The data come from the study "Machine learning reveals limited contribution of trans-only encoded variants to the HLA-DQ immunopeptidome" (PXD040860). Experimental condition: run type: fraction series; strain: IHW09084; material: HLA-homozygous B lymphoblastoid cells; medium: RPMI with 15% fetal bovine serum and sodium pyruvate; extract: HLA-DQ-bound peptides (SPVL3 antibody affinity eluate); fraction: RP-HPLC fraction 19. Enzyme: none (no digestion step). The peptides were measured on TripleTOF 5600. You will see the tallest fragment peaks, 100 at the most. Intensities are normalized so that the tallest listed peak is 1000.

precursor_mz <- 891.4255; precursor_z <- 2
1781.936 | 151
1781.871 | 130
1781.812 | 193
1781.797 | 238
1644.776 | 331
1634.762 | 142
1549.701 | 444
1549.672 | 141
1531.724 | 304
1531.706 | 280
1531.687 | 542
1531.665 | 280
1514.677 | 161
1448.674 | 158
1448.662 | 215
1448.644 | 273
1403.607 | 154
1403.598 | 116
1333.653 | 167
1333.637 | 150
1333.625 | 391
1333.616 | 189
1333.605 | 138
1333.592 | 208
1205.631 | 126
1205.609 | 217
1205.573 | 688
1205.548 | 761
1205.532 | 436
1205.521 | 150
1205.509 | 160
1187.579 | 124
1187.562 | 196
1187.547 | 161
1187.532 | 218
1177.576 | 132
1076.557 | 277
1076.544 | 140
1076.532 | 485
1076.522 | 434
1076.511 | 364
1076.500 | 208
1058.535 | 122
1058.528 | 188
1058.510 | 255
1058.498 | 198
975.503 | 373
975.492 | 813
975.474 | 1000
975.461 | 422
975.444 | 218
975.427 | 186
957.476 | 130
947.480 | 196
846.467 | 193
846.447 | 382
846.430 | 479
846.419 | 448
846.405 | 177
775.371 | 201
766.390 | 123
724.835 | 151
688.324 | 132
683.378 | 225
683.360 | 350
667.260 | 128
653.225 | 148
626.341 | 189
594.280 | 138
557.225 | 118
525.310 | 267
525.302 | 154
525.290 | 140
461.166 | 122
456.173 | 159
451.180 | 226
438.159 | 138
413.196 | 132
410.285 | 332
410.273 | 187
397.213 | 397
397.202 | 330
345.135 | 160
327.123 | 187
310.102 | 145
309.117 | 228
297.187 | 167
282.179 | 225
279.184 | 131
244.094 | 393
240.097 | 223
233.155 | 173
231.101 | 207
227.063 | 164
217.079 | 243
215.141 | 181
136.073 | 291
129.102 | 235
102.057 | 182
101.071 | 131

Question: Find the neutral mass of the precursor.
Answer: 1780.836 Da, calculated as (m/z − 1.00728) × 2.

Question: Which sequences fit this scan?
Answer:
1. KPALDTGYETEQDTIT | 0.99

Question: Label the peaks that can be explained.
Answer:
975.474 b9
1205.573 b11
1531.687 b14-H2O
846.430 b8
1549.701 b14
1076.522 b10
1333.625 b12
1644.776 b15-H2O
136.073 imm(Y)
1058.510 b10-H2O
451.180 TGYE internal
282.179 PAL internal
683.378 b7
1448.662 b13
947.480 a9
1187.562 b11-H2O
626.341 b6
410.273 b4
215.141 y2-H2O
297.187 b3
525.302 b5
724.835 b13++
594.280 b11-H2O++
688.324 y6-H2O
1177.576 a11
101.071 imm(Q)
279.184 b3-H2O
957.476 b9-H2O

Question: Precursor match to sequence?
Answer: The theoretical m/z is 891.4256, which gives an error of -0.1 ppm.

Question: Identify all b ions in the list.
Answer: b3, b4, b5, b6, b7, b8, b9, b10, b11, b12, b13 and b14.